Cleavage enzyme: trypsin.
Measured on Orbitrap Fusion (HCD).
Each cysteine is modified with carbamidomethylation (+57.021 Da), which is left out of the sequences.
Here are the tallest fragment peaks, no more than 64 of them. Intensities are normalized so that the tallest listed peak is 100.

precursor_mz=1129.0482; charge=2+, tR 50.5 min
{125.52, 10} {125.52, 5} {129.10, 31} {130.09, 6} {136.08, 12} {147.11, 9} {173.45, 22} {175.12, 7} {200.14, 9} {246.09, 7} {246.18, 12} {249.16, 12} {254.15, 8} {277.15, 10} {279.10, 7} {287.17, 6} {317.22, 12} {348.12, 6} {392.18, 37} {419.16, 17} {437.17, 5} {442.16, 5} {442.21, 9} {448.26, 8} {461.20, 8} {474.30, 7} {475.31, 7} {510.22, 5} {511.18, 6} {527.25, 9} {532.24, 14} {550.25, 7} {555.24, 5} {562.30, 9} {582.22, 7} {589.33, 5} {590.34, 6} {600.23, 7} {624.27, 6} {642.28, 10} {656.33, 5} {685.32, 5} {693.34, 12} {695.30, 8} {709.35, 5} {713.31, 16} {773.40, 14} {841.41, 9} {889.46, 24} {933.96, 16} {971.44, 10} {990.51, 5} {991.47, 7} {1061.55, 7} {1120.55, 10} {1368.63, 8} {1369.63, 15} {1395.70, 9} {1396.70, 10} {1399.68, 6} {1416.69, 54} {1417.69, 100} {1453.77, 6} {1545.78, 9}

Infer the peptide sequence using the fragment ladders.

The uncharged mass of the precursor at m/z 1129.0482 (2+) is 2256.082 Da.

For the y series, read from the C-terminus and start from water plus a proton (19.018):
y1 147.11: +128.09 = K
y2 246.18: +99.07 = V
y3 317.22: +71.04 = A
y4 448.26: +131.04 = M
y5 562.30: +114.04 = N
y6 693.34: +131.04 = M
y8 889.46: +196.12 = perhaps P + V (order unknown)
y9 990.51: +101.05 = T
y10 1061.55: +71.04 = A
y ion 1416.69: +355.14 = a gap (residues unknown)
From the end of the y ladder to the whole peptide (MH+): 840.40 = a gap (residues unknown)

b fragments, read from the N-terminus, starting with one proton (1.007):
b2 277.15: +276.14 = perhaps L/I + Y (order unknown)
b3 392.18: +115.03 = D
b4 555.24: +163.06 = Y
b5 642.28: +87.04 = S
b6 713.31: +71.03 = A
b7 841.41: +128.10 = K
b ion 1368.63: +527.22 = a gap (residues unknown)

Result: [276.14]DYSAK[355.14]AT[196.12]MNMAVK, incomplete where a mass is shown.

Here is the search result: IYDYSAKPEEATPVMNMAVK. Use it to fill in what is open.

276.14: IY, 276.147 by calculation
355.14: PEE, 355.138 by calculation
196.12: PV, 196.121 by calculation
Peptide mass: 2256.081 Da (calculated).

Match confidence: firm, 99%
Ion assignments: y1 = 147.11; y2 = 246.18; y3 = 317.22; y4 = 448.26; y5 = 562.30; y6 = 693.34; y8 = 889.46; y9 = 990.51; y10 = 1061.55; y13 = 1416.69; b2 = 277.15; b3 = 392.18; b4 = 555.24; b5 = 642.28; b6 = 713.31; b7 = 841.41; b12 = 1368.63; y1-H2O = 129.10; y1-NH3 = 130.09; b5-H2O = 624.27; b6-H2O = 695.30; a2 = 249.16; a4 = 527.25; a6 = 685.32; int. AK = 200.14; int. MN = 246.09; int. YD = 279.10; int. SAK = 287.17; int. DYSA = 437.17; int. YDY = 442.16; int. PVMN = 442.21; Imm-Y = 136.08